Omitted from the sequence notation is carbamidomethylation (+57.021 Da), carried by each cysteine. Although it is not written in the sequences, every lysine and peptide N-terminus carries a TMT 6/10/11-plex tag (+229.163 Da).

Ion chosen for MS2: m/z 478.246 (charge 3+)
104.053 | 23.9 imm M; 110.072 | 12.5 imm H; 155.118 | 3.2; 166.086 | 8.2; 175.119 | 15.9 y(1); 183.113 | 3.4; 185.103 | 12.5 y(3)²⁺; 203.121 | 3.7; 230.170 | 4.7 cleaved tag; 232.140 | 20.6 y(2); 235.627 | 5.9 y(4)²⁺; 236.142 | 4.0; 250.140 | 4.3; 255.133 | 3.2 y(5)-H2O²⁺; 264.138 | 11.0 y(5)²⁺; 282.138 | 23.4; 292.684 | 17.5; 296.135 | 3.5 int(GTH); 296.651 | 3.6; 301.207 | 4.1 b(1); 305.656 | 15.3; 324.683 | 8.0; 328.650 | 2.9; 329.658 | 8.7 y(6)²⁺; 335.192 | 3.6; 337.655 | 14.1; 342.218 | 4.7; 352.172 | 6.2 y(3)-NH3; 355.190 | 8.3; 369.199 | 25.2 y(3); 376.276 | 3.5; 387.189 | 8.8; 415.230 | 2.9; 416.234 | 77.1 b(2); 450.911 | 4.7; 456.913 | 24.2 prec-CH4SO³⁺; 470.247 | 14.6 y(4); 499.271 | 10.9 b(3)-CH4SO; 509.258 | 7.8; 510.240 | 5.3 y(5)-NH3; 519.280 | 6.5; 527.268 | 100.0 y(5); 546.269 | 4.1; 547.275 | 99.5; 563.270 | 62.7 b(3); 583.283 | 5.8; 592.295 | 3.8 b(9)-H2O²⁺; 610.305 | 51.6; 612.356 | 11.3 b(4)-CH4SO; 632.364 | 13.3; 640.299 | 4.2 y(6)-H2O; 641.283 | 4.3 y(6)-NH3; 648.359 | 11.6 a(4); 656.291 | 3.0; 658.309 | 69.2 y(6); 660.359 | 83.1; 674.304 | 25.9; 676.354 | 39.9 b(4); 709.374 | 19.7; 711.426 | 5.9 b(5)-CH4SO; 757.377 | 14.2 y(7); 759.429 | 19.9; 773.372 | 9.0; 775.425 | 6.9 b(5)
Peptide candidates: {"ADM[+15.9949]IVMGTHGR": "strong, 95%"}
Intensity explained: 56%; Bond coverage: 10 of 10; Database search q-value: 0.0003; Protein match: Universal stress protein (DQK91_14600, A0A6P1ZEU8); Residues: 107-117; Precursor neutral mass: 1431.716 Da

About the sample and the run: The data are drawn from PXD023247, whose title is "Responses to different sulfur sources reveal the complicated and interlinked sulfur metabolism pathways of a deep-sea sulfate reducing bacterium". Organism(s): Oceanidesulfovibrio marinus. Sample conditions: run type: fraction series; strain: CS1; material: cells. Enzymatic digestion was performed using trypsin. Instrument: Q Exactive Plus, HCD.